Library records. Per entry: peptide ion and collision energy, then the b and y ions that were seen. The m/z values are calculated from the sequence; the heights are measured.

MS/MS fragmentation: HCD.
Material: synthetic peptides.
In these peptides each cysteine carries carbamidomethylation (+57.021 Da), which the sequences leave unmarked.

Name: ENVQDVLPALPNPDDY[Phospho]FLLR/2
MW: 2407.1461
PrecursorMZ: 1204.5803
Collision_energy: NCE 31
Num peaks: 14
175.12 70 y(1)
244.09 360 b(2)
343.16 380 b(3)
586.25 230 b(5)
665.30 50 y(10)++
685.32 280 b(6)
791.39 80 y(5)
798.40 160 b(7)
805.88 60 y(13)++
906.41 190 y(6)
1118.49 320 y(8)
1329.59 999 y(10)
1442.67 90 y(11)
1610.76 919 y(13)

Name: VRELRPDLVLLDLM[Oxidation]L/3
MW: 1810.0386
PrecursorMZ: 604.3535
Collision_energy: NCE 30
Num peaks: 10
132.10 30 y(1)
279.14 100 y(2)
392.22 10 y(3)
433.75 50 b(7)++
539.82 50 b(9)++
596.36 140 b(10)++
652.91 80 b(11)++
710.42 999 b(12)++
766.96 480 b(13)++
840.48 100 b(14)++

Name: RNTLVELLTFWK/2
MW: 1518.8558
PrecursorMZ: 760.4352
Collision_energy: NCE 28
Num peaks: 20
147.11 410 y(1)
333.19 929 y(2)
413.74 110 b(7)++
470.28 140 b(8)++
480.26 290 y(3)
485.28 20 b(4)
520.81 210 b(9)++
581.31 330 y(4)
584.35 130 b(5)
687.38 130 b(11)++
694.39 100 y(5)
713.39 240 b(6)
807.48 120 y(6)
826.48 290 b(7)
936.52 70 y(7)
939.56 390 b(8)
1040.61 500 b(9)
1187.68 999 b(10)
1363.76 50 y(11)
1373.76 370 b(11)

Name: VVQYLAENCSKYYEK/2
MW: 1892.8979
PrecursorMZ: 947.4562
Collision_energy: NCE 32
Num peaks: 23
147.11 150 y(1)
199.14 290 b(2)
276.16 180 y(2)
327.20 999 b(3)
439.22 240 y(3)
490.27 320 b(4)
602.28 270 y(4)
603.35 100 b(5)
646.28 80 y(10)++
702.83 100 y(11)++
730.38 130 y(5)
784.36 180 y(12)++
817.41 100 y(6)
848.39 130 y(13)++
897.92 40 y(14)++
977.44 140 y(7)
1077.50 50 b(9)
1091.48 310 y(8)
1220.53 450 y(9)
1291.56 979 y(10)
1404.65 509 y(11)
1567.71 380 y(12)
1695.77 80 y(13)

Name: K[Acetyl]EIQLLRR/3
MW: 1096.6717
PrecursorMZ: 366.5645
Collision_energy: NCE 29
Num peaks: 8
175.12 180 y(1)
300.16 50 b(2)
343.23 140 y(5)++
399.77 729 y(6)++
444.30 10 y(3)
464.29 999 y(7)++
557.39 10 y(4)
685.45 10 y(5)

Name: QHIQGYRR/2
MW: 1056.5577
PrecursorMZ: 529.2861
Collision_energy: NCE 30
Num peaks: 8
175.12 999 y(1)
266.12 240 b(2)
379.21 130 b(3)
465.26 270 y(7)++
551.30 90 y(4)
679.36 80 y(5)
792.45 140 y(6)
883.45 300 b(7)

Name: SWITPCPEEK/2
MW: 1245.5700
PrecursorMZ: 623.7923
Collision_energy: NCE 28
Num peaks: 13
147.11 30 y(1)
274.12 999 b(2)
276.16 40 y(2)
380.17 90 y(6)++
387.20 130 b(3)
430.69 20 y(7)++
488.25 110 b(4)
502.25 280 y(4)
662.28 60 y(5)
759.33 789 y(6)
842.39 40 b(7)
860.38 639 y(7)
973.47 519 y(8)

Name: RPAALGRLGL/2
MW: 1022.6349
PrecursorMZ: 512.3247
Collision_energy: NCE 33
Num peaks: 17
132.10 120 y(1)
189.12 220 y(2)
254.16 20 b(2)
302.21 60 y(3)
325.20 20 b(3)
361.72 290 b(7)++
396.24 70 b(4)
418.27 30 b(8)++
434.27 200 y(9)++
446.78 130 b(9)++
509.32 130 b(5)
515.33 90 y(5)
566.34 100 b(6)
628.41 70 y(6)
699.45 160 y(7)
770.49 190 y(8)
867.54 999 y(9)

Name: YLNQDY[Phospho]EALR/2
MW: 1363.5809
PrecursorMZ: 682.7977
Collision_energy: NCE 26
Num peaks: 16
175.12 160 y(1)
277.15 410 b(2)
288.20 90 y(2)
359.24 80 y(3)
391.20 170 b(3)
487.70 70 y(7)++
488.28 80 y(4)
519.26 30 b(4)
544.72 979 y(8)++
601.27 250 y(9)++
634.28 60 b(5)
731.31 260 y(5)
846.34 599 y(6)
974.40 140 y(7)
1088.44 999 y(8)
1190.48 20 b(9)